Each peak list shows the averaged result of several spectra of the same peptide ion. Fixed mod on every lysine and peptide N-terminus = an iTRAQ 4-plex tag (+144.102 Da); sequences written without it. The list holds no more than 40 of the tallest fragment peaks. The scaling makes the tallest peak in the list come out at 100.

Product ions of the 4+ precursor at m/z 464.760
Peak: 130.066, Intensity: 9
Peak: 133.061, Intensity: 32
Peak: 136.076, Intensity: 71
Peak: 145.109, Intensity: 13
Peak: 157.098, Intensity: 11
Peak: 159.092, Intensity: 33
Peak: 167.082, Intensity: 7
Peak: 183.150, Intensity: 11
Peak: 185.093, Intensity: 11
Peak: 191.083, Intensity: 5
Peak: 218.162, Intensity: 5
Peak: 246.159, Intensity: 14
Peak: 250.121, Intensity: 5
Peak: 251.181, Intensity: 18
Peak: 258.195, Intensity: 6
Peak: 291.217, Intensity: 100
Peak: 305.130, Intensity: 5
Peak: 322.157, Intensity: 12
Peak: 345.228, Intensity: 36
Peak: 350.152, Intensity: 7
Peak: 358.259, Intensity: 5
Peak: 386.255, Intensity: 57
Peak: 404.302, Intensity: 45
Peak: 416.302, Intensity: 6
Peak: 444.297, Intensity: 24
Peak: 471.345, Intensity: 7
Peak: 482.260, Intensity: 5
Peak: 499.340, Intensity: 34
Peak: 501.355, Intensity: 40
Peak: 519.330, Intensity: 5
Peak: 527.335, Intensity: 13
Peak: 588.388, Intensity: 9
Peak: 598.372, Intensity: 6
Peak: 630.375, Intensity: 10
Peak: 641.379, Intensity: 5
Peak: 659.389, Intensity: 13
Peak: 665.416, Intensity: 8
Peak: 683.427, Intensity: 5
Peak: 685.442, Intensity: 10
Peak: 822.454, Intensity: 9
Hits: {"TVVTNYWYPSPIK": 0.99}
PTMs: only the fixed ones
Theoretical neutral mass: 1855.0124 Da
Share of listed intensity explained: 70%
Bonds covered: 10 of 12
Protein: Cytoadherence-linked asexual protein 3.1 (CLAG3.1, O77310)
Residues: 639-651
Organism: Plasmodium falciparum
Interpreted peaks: 291.217 y1 | 136.076 imm Y | 404.302 y2 | 501.355 y3 | 345.228 b2 | 159.092 imm W | 444.297 b3 | 251.181 y3^2 | 246.159 b1 | 145.109 intact tag | 527.335 b4-18 | 659.389 b5 | 322.157 internal YW-28 | 185.093 internal PS | 157.098 internal PS-28 | 685.442 y5 | 588.388 y4 | 822.454 b6 | 167.082 internal PS-18 | 350.152 internal YW | 416.302 a3 | 641.379 b5-18 | 218.162 a1

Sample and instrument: organism=Plasmodium falciparum. Spectra were acquired by HCD fragmentation.